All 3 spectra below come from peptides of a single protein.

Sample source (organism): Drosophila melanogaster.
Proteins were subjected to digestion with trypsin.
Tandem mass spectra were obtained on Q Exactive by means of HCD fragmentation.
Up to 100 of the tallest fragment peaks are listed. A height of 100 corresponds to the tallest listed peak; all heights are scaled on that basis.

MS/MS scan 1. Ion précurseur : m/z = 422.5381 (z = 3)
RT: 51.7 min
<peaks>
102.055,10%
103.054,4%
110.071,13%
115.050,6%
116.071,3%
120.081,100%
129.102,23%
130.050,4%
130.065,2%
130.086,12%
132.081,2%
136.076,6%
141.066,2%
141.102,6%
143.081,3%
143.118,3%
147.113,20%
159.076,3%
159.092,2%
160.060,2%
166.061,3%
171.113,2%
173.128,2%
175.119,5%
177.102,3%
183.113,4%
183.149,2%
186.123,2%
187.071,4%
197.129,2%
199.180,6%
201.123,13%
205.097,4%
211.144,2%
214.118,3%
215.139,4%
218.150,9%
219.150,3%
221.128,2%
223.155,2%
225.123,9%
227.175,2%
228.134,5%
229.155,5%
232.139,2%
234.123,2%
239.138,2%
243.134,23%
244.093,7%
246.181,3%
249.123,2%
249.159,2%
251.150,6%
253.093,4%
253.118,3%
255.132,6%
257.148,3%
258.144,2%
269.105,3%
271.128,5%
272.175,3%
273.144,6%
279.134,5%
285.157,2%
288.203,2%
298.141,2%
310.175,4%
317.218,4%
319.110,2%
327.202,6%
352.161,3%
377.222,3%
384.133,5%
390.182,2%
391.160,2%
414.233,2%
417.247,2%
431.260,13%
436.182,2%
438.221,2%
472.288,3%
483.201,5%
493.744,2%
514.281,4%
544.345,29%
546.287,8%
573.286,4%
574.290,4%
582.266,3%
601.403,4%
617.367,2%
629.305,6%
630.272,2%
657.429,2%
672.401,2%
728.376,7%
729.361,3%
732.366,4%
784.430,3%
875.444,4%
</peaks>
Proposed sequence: FGGEFVDHMVK
Reliability: almost certain
Could also be: none
Peak assignments: 147.113 -> y1, 246.181 -> y2, 377.222 -> y3, 514.281 -> y4, 629.305 -> y5, 728.376 -> y6, 875.444 -> y7, 438.221 -> y7 2+, 205.097 -> b2, 391.160 -> b4, 129.102 -> y1-H2O, 130.086 -> y1-NH3, 229.155 -> y2-NH3, 493.744 -> y8-H2O 2+, 177.102 -> a2, 234.123 -> a3, 244.093 -> int GGE, 352.161 -> int VDH, 384.133 -> int DHM, 483.201 -> int VDHM, 102.055 -> imm(E), 110.071 -> imm(H), 120.081 -> imm(F)

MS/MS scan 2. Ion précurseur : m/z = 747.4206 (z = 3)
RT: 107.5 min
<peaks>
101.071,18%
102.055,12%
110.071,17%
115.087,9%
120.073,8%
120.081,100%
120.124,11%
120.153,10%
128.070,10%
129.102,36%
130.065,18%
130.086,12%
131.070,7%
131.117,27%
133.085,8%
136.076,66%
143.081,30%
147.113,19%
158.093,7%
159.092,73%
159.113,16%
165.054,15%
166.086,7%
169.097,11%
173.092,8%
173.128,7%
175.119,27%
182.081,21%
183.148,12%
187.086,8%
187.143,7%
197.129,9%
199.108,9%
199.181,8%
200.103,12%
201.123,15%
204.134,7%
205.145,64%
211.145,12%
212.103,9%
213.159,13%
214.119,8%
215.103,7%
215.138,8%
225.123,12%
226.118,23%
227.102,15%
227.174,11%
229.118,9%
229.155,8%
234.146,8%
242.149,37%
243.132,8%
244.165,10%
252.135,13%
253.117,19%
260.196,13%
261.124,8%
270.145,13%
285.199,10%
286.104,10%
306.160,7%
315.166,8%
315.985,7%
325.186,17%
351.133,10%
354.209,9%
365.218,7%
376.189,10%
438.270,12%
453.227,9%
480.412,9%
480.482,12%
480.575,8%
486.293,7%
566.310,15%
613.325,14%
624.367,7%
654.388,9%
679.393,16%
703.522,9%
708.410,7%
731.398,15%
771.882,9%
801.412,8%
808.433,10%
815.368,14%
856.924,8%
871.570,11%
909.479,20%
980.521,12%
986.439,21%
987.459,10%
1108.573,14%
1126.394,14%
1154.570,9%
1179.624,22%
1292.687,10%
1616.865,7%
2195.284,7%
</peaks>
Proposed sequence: LQPATLPQVLAQATEILFMR
Reliability: almost certain
Could also be: none
Peak assignments: 175.119 -> y1, 306.160 -> y2, 453.227 -> y3, 566.310 -> y4, 679.393 -> y5, 808.433 -> y6, 909.479 -> y7, 980.521 -> y8, 1108.573 -> y9, 1179.624 -> y10, 1292.687 -> y11, 1616.865 -> y14, 242.149 -> b2, 624.367 -> b6, 158.093 -> y1-NH3, 225.123 -> b2-NH3, 252.135 -> int PAT-H2O, 270.145 -> int PAT, 325.186 -> int PQV, 438.270 -> int LPQV, 101.071 -> imm(Q), 102.055 -> imm(E), 120.081 -> imm(F)

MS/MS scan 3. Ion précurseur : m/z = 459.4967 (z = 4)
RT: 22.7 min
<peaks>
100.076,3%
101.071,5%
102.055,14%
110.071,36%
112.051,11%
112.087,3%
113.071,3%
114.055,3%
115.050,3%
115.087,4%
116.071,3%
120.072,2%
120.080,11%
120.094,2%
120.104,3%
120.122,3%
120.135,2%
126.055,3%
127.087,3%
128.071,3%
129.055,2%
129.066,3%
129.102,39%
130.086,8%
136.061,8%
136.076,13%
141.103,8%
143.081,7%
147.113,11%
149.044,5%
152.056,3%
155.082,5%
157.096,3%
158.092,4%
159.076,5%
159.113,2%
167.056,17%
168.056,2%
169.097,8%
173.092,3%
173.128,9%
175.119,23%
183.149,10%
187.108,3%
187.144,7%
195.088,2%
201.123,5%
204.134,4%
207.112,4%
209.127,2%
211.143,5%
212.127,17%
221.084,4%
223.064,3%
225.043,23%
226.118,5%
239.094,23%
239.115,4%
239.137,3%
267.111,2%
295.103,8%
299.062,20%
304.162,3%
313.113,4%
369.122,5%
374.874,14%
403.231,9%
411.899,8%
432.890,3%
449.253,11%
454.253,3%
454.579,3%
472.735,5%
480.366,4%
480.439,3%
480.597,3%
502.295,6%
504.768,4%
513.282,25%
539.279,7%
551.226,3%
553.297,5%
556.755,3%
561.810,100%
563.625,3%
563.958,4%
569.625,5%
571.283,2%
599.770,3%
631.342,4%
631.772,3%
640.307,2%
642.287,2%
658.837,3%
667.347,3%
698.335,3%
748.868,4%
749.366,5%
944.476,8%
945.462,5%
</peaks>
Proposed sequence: KPITHADKPSEEVVER
Reliability: almost certain
Could also be: none
Peak assignments: 175.119 -> y1, 304.162 -> y2, 403.231 -> y3, 502.295 -> y4, 631.342 -> y5, 944.476 -> y8, 472.735 -> y8 2+, 698.335 -> y12 2+, 748.868 -> y13 2+, 569.625 -> y15 3+, 667.347 -> b12 2+, 158.092 -> y1-NH3, 209.127 -> b2-NH3, 658.837 -> b12-NH3 2+, 102.055 -> imm(E), 110.071 -> imm(H), 112.087 -> imm(R-NH3), 749.366 -> y13 2+ iso1

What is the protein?
Nuclear cap-binding protein subunit 1 (Cbp80, Q7K4N3).

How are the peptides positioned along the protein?
FGGEFVDHMVK (103-113), LQPATLPQVLAQATEILFMR (385-404), KPITHADKPSEEVVER (689-704).

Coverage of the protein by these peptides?
Together they cover 47 out of 800 residues (6%).